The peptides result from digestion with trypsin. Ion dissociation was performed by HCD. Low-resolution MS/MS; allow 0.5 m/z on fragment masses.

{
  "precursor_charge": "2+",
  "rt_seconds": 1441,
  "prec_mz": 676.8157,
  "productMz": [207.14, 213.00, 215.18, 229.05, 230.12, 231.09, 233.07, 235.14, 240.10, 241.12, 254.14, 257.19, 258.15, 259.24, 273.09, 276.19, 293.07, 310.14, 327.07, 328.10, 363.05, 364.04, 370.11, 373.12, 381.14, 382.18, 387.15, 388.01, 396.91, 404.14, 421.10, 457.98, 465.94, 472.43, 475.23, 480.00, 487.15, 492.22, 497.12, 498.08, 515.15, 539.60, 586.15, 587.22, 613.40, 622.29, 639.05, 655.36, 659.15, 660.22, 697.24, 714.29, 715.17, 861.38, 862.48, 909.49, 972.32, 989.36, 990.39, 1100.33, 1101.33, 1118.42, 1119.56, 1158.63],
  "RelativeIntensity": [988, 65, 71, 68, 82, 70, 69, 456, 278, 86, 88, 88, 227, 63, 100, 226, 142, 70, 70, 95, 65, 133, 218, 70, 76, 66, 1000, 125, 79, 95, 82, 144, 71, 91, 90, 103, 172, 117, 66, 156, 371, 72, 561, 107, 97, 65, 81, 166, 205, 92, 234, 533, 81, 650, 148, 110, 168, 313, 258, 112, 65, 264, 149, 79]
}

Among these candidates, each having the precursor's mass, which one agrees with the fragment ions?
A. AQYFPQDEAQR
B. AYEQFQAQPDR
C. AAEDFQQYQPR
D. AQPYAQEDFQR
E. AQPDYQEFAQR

Answer: B

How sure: very high
Ion assignments:
m/z 387.15: y3
m/z 515.15: y4
m/z 586.15: y5
m/z 714.29: y6
m/z 861.38: y7
m/z 989.36: y8
m/z 1118.42: y9
m/z 235.14: b2
m/z 364.04: b3
m/z 492.22: b4
m/z 639.05: b5
m/z 273.09: y2-NH3
m/z 370.11: y3-NH3
m/z 497.12: y4-H2O
m/z 498.08: y4-NH3
m/z 697.24: y6-NH3
m/z 972.32: y8-NH3
m/z 475.23: b4-NH3
m/z 622.29: b5-NH3
m/z 207.14: a2
m/z 388.01: y3 isotope
m/z 587.22: y5 isotope
m/z 715.17: y6 isotope
m/z 862.48: y7 isotope
m/z 1119.56: y9 isotope